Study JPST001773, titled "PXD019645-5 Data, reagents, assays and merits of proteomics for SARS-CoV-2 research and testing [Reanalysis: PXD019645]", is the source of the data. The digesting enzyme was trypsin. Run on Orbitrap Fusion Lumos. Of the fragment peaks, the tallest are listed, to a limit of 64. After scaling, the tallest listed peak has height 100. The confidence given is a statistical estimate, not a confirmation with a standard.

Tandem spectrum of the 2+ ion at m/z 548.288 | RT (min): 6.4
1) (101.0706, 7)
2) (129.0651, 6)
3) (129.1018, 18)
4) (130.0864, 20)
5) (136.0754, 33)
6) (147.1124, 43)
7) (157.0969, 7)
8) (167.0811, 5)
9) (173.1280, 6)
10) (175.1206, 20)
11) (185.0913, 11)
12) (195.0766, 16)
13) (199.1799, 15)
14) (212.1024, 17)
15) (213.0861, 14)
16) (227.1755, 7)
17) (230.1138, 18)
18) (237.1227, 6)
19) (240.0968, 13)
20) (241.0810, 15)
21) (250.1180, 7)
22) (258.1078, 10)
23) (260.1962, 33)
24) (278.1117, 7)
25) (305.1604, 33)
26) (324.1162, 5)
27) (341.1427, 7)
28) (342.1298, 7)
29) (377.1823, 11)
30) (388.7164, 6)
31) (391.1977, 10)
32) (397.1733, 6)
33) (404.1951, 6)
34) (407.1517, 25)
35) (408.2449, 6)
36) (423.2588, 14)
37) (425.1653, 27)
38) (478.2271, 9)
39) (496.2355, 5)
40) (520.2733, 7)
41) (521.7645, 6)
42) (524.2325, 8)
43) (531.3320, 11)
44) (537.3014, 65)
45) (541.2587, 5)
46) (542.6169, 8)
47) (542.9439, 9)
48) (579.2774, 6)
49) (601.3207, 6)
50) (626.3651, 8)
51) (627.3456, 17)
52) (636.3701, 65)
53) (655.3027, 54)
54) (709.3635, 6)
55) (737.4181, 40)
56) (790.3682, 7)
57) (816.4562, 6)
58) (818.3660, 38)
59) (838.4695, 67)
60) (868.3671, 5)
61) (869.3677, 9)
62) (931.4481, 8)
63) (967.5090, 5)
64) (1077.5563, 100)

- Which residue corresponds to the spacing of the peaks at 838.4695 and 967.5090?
  gap=129.0395; residue=glutamate (E); residue mass=129.0426

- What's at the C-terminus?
  Residue: lysine (K).

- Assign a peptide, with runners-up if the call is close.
  * QETTVNYLK: 0.99

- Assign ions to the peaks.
  101.0706	a_1
129.1018	y_1-H2O
130.0864	y_1-NH3
136.0754	Imm-Y
147.1124	y_1
230.1138	a_2
240.0968	b_2-H2O
241.0810	b_2-NH3
250.1180	internal NY-CO
258.1078	b_2
260.1962	y_2
278.1117	internal NY
341.1427	b_3-H2O
342.1298	b_3-NH3
377.1823	internal VNY
391.1977	internal NYL
423.2588	y_3
478.2271	internal TVNY
520.2733	y_4-NH3
537.3014	y_4
541.2587	b_5-H2O
636.3701	y_5
655.3027	b_6-H2O
737.4181	y_6
818.3660	b_7-H2O
838.4695	y_7
931.4481	b_8-H2O
967.5090	y_8

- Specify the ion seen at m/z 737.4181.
  m/z 737.4181 is assigned as y_6, that is, the last 6 residues (TVNYLK), charge 1+.

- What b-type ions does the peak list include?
  b2.